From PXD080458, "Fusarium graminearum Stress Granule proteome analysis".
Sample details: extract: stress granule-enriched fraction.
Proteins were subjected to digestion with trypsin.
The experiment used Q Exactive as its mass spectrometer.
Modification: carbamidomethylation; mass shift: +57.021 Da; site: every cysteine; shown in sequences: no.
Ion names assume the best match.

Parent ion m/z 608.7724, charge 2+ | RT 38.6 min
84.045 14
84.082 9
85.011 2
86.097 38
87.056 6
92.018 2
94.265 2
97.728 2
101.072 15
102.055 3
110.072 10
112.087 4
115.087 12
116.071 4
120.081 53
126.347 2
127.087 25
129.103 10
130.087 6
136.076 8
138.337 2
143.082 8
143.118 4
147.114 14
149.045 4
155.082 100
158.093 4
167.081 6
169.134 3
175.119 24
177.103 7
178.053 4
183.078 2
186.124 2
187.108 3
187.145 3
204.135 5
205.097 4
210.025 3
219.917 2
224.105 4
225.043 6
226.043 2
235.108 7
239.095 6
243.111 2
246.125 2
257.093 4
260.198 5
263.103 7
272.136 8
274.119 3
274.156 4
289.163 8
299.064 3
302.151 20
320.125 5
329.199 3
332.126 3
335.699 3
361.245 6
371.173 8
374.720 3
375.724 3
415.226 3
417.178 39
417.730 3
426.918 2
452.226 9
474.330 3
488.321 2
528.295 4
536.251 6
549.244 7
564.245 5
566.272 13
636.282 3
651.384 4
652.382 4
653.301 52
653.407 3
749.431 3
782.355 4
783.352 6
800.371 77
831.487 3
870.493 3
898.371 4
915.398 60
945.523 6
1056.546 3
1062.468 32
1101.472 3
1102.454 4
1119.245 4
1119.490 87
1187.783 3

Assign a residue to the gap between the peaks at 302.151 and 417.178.
The interval measures 115.027 and matches aspartate (D), residue mass 115.027.

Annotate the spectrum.
b2+ (155.08) | y9+ (1119.49) | y6+ (800.37) | y7+ (915.40) | immonium F (120.08) | y5+ (653.30) | b4+ (417.18) | y8+ (1062.47) | a2+ (127.09) | y1+ (175.12) | b3+ (302.15) | y4+ (566.27) | y3+ (452.23) | immonium Y (136.08) | y2+ (289.16) | y2-NH3+ (272.14) | int(GF-CO) (177.10) | int(FS) (235.11) | y4-NH3+ (549.24) | int(FD) (263.10) | a5+ (536.25) | immonium N (87.06) | y6-NH3+ (783.35) | int(GFD) (320.13) | b5+ (564.25) | a3+ (274.16) | y9-NH3+ (1102.45) | y7-NH3+ (898.37) | immonium R-NH3 (112.09) | y6-H2O+ (782.36) | int(GF) (205.10) | y1-NH3+ (158.09) | y9-H2O+ (1101.47)

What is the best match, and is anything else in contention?
PGFDFSNYNR
Reliability: 99%

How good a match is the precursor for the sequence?
With a calculated m/z of 608.7727, the error comes to -0.5 ppm.

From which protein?
proteasome endopeptidase complex (FUG_LOCUS431735, A0A2H3FE34, Gibberella zeae), residues 2 to 11.

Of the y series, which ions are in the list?
y1, y2, y3, y4, y5, y6, y7, y8 and y9.